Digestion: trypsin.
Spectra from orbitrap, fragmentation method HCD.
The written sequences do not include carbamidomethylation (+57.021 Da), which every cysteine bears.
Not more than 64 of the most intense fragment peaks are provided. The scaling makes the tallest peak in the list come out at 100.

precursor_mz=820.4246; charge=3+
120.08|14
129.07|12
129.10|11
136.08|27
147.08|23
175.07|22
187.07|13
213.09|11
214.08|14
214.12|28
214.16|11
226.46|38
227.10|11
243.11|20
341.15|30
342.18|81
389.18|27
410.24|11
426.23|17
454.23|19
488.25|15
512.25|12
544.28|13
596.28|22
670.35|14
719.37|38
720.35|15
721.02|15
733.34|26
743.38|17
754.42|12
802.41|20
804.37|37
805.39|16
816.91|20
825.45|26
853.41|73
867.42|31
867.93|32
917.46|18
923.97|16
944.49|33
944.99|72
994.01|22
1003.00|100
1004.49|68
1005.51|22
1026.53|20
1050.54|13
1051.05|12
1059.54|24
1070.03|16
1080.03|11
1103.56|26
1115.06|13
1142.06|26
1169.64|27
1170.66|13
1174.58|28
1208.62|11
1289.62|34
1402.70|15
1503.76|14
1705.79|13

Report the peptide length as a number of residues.
It has 23 residues.

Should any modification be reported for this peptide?
No.

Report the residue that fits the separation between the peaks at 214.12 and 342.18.
The difference is 128.06, which corresponds to glutamine (Q), residue mass 128.06.

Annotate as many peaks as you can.
596.28 [y5]; 733.34 [y6]; 804.37 [y7]; 917.46 [y8]; 1004.49 [y9]; 1103.56 [y10]; 1174.58 [y11]; 1289.62 [y12]; 1402.70 [y13]; 1503.76 [y14]; 816.91 [y15²⁺]; 867.42 [y16²⁺]; 923.97 [y17²⁺]; 1003.00 [y19²⁺]; 1059.54 [y20²⁺]; 214.12 [b2]; 342.18 [b3]; 1170.66 [b11]; 743.38 [y14-H2O²⁺]; 994.01 [y19-H2O²⁺]; 1050.54 [y20-H2O²⁺]; 1115.06 [y21-NH3²⁺]; 187.07 [internal DA]; 243.11 [internal NQ]; 136.08 [imm Y]

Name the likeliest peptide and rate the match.
1. VNQIGTLTETLDAVSLAHNSGYR | 99%

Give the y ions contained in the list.
y5, y6, y7, y8, y9, y10, y11, y12, y13, y14, y15, y16, y17, y19 and y20.